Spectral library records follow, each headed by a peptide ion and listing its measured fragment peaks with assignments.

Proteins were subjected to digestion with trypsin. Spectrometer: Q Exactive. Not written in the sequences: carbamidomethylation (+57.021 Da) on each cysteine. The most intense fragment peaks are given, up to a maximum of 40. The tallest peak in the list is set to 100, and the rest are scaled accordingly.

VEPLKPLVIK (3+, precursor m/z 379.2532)
- 102.055 (24.95) <immonium E>
- 112.112 (4.76)
- 120.081 (3.33)
- 129.102 (100.00) <y1-H2O+>
- 130.086 (28.88) <y1-NH3+>
- 136.076 (8.63)
- 147.113 (41.24) <y1+>
- 156.102 (5.58)
- 175.119 (7.09)
- 183.114 (9.08)
- 183.149 (72.80)
- 185.165 (5.70)
- 197.165 (3.93)
- 201.123 (96.09) <a2+>
- 211.144 (50.93)
- 211.180 (3.72)
- 213.160 (2.98)
- 223.107 (4.82)
- 229.118 (28.69) <b2+>
- 242.186 (14.94) <y2-H2O+>
- 260.196 (20.61) <y2+>
- 261.196 (4.80)
- 310.212 (38.70) <int PLV>
- 310.728 (10.69)
- 321.227 (3.85)
- 339.239 (12.25) <int PLK>
- 359.265 (8.94) <y3+>
- 393.284 (3.67)
- 395.301 (5.00)
- 423.295 (9.30) <int PLVI>
- 438.306 (11.13) <int KPLV>
- 454.323 (3.15) <y8++>
- 519.254 (3.53)
- 551.389 (6.59)
- 569.401 (32.45) <y5+>
- 589.330 (3.43)
- 648.444 (6.40) <int PLKPLV>
- 697.495 (13.66) <y6+>
- 702.413 (3.42)
- 810.578 (7.54) <y7+>
Estimated confidence: confident

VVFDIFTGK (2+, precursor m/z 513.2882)
- 120.081 (36.47) <immonium F>
- 129.102 (10.32) <y1-H2O+>
- 130.086 (4.39) <y1-NH3+>
- 136.075 (5.89)
- 147.113 (8.25) <y1+>
- 159.091 (3.85)
- 170.060 (1.93)
- 171.149 (100.00) <a2+>
- 174.055 (3.20)
- 175.119 (3.55)
- 186.123 (4.47) <y2-H2O+>
- 199.144 (23.38) <b2+>
- 201.123 (3.70) <int DI-CO>
- 204.134 (20.61) <y2+>
- 217.097 (2.21)
- 219.149 (4.04)
- 221.128 (1.95) <int FT-CO>
- 229.117 (4.12) <int DI>
- 231.112 (2.28) <int FT-H2O>
- 233.164 (3.25) <int IF-CO>
- 235.107 (3.69) <int FD-CO>
- 242.150 (2.08)
- 249.122 (6.43) <int FT>
- 261.158 (4.16) <int IF>
- 263.102 (14.16) <int FD>
- 287.171 (2.51) <y3-H2O+>
- 288.135 (1.89)
- 305.181 (33.98) <y3+>
- 348.192 (2.48)
- 362.168 (4.35) <int VFD>
- 376.186 (14.97) <int FDI>
- 434.240 (3.85) <y4-H2O+>
- 452.249 (19.37) <y4+>
- 495.259 (1.98)
- 511.218 (2.10)
- 523.254 (1.99) <int FDIF>
- 565.334 (10.67) <y5+>
- 680.360 (8.19) <y6+>
- 827.428 (16.32) <y7+>
- 926.502 (2.49) <y8+>
Estimated confidence: confident

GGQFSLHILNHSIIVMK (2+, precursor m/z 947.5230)
- 101.071 (39.08) <immonium Q>
- 110.071 (78.56) <immonium H>
- 115.050 (17.41) <b2+>
- 120.081 (25.58) <immonium F>
- 129.102 (41.86) <y1-H2O+>
- 130.086 (19.24) <y1-NH3+>
- 136.075 (14.68)
- 147.113 (67.82) <y1+>
- 175.119 (32.92)
- 243.108 (58.14) <b3+>
- 251.151 (15.40) <int LH>
- 278.153 (77.04) <y2+>
- 338.181 (16.09) <int SLH>
- 377.221 (48.53) <y3+>
- 408.185 (16.06)
- 452.222 (15.67) <int LNHS>
- 490.305 (27.49) <y4+>
- 565.308 (18.68)
- 572.285 (16.61) <b6-H2O+>
- 588.816 (16.28)
- 602.814 (26.89) <b11++>
- 623.818 (23.12)
- 628.815 (16.81)
- 632.330 (17.72)
- 637.325 (100.00) <b12-H2O++>
- 646.329 (95.98) <b12++>
- 678.391 (14.72)
- 680.359 (12.94)
- 688.874 (25.52)
- 693.866 (47.09) <b13-H2O++>
- 699.357 (19.95) <a7+>
- 702.873 (34.45) <b13++>
- 727.351 (52.04) <b7+>
- 759.416 (24.26) <b14++>
- 840.437 (32.30) <b8+>
- 953.518 (13.74) <b9+>
- 1054.604 (18.99) <y9+>
- 1067.559 (22.81) <b10+>
- 1167.708 (13.12)
- 1304.751 (20.43) <y11+>
Estimated confidence: confident